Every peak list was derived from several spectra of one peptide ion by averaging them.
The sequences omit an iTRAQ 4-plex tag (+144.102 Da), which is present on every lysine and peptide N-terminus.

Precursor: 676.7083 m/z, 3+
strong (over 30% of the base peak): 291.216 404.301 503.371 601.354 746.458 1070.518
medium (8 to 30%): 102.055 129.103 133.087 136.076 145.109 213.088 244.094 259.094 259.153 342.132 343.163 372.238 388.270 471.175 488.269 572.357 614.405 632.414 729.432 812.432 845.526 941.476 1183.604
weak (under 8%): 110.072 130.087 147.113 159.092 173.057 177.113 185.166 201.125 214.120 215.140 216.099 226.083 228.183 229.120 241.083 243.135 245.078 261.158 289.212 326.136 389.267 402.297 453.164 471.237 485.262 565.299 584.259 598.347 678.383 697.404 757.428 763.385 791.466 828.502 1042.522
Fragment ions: y1 +K at 291.22 | y2 +I at 404.30 | y3 +V at 503.37 | y4 +E at 632.41 | y5 +N at 746.46 | y6 +V at 845.53 | b1 +N at 259.15 | b2 +I at 372.24 | b5 +DLP at 697.40 | b6 +D at 812.43 | b7 +E at 941.48 | b8 +E at 1070.52 | b9 +L at 1183.60 | y4-H2O at 614.41 | y5-NH3 at 729.43 | y6-NH3 at 828.50 | a8 at 1042.52 | int ID-CO at 201.13 | int PD at 213.09 | int VN at 214.12 | int EL-CO at 215.14 | int NE-CO at 216.10 | int NE-H2O at 226.08 | int ID at 229.12 | int EE-H2O at 241.08 | int EL at 243.14 | int NE at 244.09 | int DE at 245.08 | int EE at 259.09 | int PDE at 342.13 | int VNE at 343.16 | int PDEE at 471.18 | int PDEEL at 584.26 | immonium E at 102.06 | intact tag at 145.11
Sequence: NIDLPDEELVNEVIK 0.99
Calculated mass: 2027.1030 Da
Matched intensity: 75%
Backbone bonds with an ion: 12 of 14
Residues whose order the peaks leave open: D3-P5

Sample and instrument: The material is from Plasmodium falciparum. Peptide fragmentation: HCD.